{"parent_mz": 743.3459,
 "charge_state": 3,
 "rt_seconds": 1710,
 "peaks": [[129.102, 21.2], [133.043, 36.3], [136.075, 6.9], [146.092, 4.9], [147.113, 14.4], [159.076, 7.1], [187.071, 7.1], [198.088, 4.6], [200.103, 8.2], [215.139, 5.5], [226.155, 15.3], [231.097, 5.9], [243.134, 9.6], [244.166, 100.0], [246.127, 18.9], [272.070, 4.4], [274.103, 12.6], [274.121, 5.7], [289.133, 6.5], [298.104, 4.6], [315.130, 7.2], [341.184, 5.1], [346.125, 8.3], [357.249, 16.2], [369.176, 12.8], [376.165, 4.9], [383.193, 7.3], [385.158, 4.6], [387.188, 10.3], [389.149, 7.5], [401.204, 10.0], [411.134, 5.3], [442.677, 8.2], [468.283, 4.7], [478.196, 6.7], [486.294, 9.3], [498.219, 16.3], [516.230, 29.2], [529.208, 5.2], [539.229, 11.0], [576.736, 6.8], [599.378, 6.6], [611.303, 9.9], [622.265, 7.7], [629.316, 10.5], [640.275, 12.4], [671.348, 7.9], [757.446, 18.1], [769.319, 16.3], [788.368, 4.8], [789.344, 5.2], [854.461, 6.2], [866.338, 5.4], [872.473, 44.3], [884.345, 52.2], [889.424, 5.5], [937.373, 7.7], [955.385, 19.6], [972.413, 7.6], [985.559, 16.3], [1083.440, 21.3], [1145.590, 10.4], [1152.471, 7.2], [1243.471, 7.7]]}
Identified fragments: 147.113 y1+, 244.166 y2+, 357.249 y3+, 486.294 y4+, 599.378 y5+, 757.446 y7+, 872.473 y8+, 985.559 y9+, 1145.590 y10+, 289.133 b2+, 376.165 b3+, 539.229 b4+, 640.275 b5+, 769.319 b6+, 884.345 b7+, 442.677 b7++, 955.385 b8+, 478.196 b8++, 1083.440 b9+, 1243.471 b10+, 129.102 y1-H2O+, 226.155 y2-H2O+, 468.283 y4-H2O+, 854.461 y8-H2O+, 622.265 b5-H2O+, 866.338 b7-H2O+, 937.373 b8-H2O+, 159.076 int GT, 187.071 int DA, 200.103 int AQ, 215.139 int TI, 231.097 int TE, 243.134 int IE, 246.127 int C[+57.0215]I-CO, 274.103 int DGT, 274.121 int C[+57.0215]I, 315.130 int DAQ, 346.125 int TED, 387.188 int IDGT, 389.149 int C[+57.0215]ID, 401.204 int GTIE, 411.134 int C[+57.0215]SY, 133.043 immonium C(cam), 136.075 immonium Y
Putative peptide: KC[+57.0215]SYTEDAQC[+57.0215]IDGTIEIPK - 99%
PTMs: carbamidomethylation on C2 and carbamidomethylation on C10
Elemental formula: C93H150N24O35S2
Precursor error: +1.0 ppm
Cleavages seen: 16 of 18
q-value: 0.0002
Order taken from the database: K1-C2, G13-T14

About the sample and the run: Enzyme used for proteolysis: trypsin. The peptides were measured on Q Exactive.